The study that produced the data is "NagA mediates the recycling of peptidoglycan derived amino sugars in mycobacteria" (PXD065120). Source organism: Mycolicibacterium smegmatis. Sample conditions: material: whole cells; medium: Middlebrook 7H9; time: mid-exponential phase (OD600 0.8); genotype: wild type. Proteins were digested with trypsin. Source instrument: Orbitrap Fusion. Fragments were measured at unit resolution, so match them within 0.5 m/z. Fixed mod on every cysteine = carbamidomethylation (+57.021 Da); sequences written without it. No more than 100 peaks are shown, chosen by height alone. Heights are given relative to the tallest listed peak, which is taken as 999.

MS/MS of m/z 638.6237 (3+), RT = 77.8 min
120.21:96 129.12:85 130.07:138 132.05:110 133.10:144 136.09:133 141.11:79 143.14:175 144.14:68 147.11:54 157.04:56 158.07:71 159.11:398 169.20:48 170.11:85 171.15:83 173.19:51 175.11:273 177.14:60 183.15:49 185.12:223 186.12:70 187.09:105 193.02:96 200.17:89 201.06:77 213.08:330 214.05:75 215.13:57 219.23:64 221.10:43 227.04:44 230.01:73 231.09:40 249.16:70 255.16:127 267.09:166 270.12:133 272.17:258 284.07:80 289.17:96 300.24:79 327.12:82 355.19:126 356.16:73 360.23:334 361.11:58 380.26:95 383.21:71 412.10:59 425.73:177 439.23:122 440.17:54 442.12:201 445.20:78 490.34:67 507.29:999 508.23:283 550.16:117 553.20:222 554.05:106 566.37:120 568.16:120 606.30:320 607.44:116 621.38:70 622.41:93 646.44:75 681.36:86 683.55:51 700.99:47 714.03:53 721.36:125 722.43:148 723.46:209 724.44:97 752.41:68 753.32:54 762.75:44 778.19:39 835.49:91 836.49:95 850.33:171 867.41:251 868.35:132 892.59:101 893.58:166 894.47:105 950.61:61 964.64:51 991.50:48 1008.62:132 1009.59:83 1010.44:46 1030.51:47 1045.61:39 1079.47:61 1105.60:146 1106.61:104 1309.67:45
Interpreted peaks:
507.29 y4
159.11 immonium W
360.23 y3
606.30 y5
508.23 y4 13C
175.11 y1
272.17 a2 or y2-17
867.41 b6
868.35 b6 13C
721.36 y6
566.37 b4
607.44 y5 13C
289.17 y2
120.21 immonium F
835.49 y7
300.24 b2
158.07 y1-17
752.41 b5
1079.47 b8
361.11 y3 13C
1030.51 y9-17
Peptide: WLEHWDPDNDVFANR - 99%
Mods: none
Elemental formula: C87H116N24O26
Calculated monoisotopic mass: 1912.8493 Da
Mass error: +0.0 ppm
Bonds covered: 11 of 14
Observed mass: 1912.849 Da
Residues whose order the peaks leave open: W1-L2, E3-H4, P7-D8